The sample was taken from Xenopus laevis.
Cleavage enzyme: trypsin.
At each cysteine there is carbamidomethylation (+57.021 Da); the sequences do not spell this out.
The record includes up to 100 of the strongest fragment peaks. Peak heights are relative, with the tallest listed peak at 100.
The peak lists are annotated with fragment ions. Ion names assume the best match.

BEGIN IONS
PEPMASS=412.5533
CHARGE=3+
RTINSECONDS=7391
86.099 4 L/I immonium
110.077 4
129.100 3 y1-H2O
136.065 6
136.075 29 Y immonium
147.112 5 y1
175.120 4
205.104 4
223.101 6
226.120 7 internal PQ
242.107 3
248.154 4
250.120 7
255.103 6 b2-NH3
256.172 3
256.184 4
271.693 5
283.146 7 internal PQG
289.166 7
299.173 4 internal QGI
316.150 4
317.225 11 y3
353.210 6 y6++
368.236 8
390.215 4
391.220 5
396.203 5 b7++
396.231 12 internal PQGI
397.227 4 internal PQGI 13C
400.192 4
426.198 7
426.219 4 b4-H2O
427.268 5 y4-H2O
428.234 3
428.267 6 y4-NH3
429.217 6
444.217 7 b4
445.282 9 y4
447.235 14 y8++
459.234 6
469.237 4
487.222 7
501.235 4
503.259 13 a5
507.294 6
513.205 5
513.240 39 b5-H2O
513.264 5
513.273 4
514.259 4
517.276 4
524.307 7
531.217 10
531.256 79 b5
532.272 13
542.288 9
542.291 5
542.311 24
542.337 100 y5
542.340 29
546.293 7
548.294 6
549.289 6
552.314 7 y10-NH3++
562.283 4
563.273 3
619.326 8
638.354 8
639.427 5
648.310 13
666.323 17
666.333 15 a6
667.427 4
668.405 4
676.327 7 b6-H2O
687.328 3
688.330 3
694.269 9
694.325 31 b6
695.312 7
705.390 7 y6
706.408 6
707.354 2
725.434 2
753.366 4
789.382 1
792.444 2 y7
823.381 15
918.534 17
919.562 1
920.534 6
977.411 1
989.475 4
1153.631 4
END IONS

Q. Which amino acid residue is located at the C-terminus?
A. K = lysine.

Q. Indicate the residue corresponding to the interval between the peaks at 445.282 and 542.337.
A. The spacing of 97.055 matches proline (P), whose residue mass is 97.053.

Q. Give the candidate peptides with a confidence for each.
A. DRATSYPQGIK (0.99)

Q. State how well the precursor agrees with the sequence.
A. +6.0 ppm, based on a calculated m/z of 412.5508.

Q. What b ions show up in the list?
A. b4, b5, b6 and b7.

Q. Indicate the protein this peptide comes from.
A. Junctional adhesion molecule A (LOC398627, Q7SYQ7), residues 95 to 105 (other genes whose proteins hold it: 1).

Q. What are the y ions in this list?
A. y1, y3, y4, y5, y6, y7 and y8.